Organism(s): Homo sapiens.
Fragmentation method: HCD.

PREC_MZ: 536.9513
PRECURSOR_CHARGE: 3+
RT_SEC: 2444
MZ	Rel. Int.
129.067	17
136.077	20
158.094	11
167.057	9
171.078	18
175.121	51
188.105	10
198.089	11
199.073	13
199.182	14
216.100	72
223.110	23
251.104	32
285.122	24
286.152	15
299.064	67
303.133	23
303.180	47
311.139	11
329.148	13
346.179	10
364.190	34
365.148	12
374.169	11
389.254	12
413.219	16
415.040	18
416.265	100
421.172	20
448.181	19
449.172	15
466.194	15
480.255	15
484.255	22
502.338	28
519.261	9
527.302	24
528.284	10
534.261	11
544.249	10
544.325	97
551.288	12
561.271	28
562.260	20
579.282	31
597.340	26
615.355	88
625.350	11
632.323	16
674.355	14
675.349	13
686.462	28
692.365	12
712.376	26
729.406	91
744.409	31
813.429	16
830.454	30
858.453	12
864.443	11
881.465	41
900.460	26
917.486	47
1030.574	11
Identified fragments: y1 175.12, y2 303.18, y3 416.27, y4 544.33, y6 729.41, y7 830.45, y8 917.49, y9 1030.57, b2 216.10, b3 303.13, b4 466.19, b5 579.28, b6 692.37, y1-NH3 158.09, y2-NH3 286.15, y4-NH3 527.30, y6-NH3 712.38, y7-NH3 813.43, y8-NH3 900.46, b2-H2O 198.09, b2-NH3 199.07, b3-H2O 285.12, b4-H2O 448.18, b4-NH3 449.17, b5-H2O 561.27, b5-NH3 562.26, b6-H2O 674.36, a2 188.11, a5 551.29, int SY-CO 223.11, int SY 251.10, int SYL-H2O 346.18, int SYL 364.19, int NSY 365.15, int STNA 374.17, Y immonium 136.08
Top hit: TNSYLLSTNAQLQR
Estimated probability: 99%
Mods: none; Calculated monoisotopic mass: 1607.8267 Da; Precursor error: +3.3 ppm; Explained intensity: 64%; Bond coverage: 11 of 13; Protein match: Tektin-2 (TEKT2, Q9UIF3); Taxon: Homo sapiens; Order not fixed by the main ion series: T1-N2, N9-A10